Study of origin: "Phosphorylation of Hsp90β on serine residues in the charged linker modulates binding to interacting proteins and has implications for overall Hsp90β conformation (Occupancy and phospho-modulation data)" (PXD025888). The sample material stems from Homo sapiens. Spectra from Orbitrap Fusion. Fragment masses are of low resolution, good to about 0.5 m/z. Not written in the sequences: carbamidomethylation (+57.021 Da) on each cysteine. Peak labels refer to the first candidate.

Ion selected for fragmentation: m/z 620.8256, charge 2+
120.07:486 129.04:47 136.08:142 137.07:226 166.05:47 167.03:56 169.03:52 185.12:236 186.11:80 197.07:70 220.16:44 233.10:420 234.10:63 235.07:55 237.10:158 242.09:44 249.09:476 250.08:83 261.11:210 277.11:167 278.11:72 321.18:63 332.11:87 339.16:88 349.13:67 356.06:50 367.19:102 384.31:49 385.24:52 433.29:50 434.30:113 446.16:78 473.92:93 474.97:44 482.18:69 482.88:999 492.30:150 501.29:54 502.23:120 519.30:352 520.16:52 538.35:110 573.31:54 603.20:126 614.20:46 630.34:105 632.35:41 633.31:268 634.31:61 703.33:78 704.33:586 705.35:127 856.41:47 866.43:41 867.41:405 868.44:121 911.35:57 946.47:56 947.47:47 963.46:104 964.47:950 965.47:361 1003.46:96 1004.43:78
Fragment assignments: y1 (185.12); y2 (321.18); y4 (519.30); y5 (633.31); y6 (704.33); y7 (867.41); y7^2 (434.30); y8 (964.47); y8^2 (482.88); b2 (277.11); y1-18 (167.03); y4-18 (501.29); y4-17 (502.23); y8-18 (946.47); y8-18^2 (473.92); y9-18^2 (538.35); b3-18 (356.06); a2 (249.09); imm(Y) (136.08); y4 iso1 (520.16); y5 iso1 (634.31); y6 iso1 (705.35); y7 iso1 (868.44); y8 iso1 (965.47)
Top hit: FEPYANPTK(+8)R(+10)
Confidence in the match: confident, 99%
Molecular formula: C44[13C]12H83N9[15N]6O16
Theoretical neutral mass: 1239.6367 Da
Precursor error: -0.0 ppm
Matched intensity: 61%
Cleavages seen: 7 of 9
Measured neutral mass: 1239.637 Da